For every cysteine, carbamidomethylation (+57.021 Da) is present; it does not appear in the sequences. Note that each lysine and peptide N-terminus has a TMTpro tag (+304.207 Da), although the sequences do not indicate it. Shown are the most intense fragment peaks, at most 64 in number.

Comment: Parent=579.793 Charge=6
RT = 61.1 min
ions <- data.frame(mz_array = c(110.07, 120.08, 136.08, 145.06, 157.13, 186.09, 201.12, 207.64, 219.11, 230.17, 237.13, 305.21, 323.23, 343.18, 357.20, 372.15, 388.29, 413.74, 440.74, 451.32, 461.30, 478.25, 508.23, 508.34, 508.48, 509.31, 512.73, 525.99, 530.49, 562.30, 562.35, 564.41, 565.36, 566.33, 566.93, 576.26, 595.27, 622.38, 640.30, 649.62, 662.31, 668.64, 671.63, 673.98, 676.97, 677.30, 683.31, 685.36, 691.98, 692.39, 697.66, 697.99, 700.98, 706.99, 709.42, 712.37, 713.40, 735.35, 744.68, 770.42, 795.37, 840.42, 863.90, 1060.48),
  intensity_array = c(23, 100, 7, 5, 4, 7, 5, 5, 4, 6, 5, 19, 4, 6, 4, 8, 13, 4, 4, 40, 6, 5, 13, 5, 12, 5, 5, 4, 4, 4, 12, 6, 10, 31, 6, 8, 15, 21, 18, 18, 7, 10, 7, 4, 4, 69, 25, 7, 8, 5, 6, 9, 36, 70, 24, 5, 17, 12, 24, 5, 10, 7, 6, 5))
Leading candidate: HGADVNCHQHEHGYTALMFAALSGNK
Confidence in the match: very high, 99%
Molecular formula: C138[13C]14H231N41[15N]4O44S2; Calculated monoisotopic mass: 3472.7014 Da; Intensity explained: 54%; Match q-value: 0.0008; Source protein: Ankyrin repeat and MYND domain-containing protein 2 (ANKMY2, Q8IV38); Protein positions: 68-93; Precursor neutral mass: 3472.714 Da
Matched peaks:
- 110.07: Imm-H
- 120.08: Imm-F
- 136.08: Imm-Y
- 145.06: int(SG)
- 201.12: int(LS)
- 219.11: int(FA)
- 305.21: intact tag
- 343.18: b4^2
- 440.74: b6-H2O^2
- 451.32: y1
- 565.36: y2
- 576.26: b12^3
- 595.27: b13^3
- 622.38: y3
- 649.62: b14^3
- 662.31: b9^2
- 683.31: b15^3
- 685.36: b4
- 692.39: y4-NH3
- 706.99: b16^3
- 709.42: y4
- 744.68: b17^3
- 795.37: b11^2
- 863.90: b12^2

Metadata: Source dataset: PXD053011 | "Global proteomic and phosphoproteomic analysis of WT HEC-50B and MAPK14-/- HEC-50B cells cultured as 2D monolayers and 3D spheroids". The sample was prepared from Homo sapiens. The sample: strain: HEC-50B; material: cells; time: 12 days culture; extract: phosphopeptides (Fe-NTA enrichment); mixed conditions: wild type and MAPK14 knockout, 2D monolayer and 3D spheroid; fraction: 2. The enzyme used for digestion was trypsin. Note that the data were acquired on Orbitrap Exploris 480 with HCD fragmentation.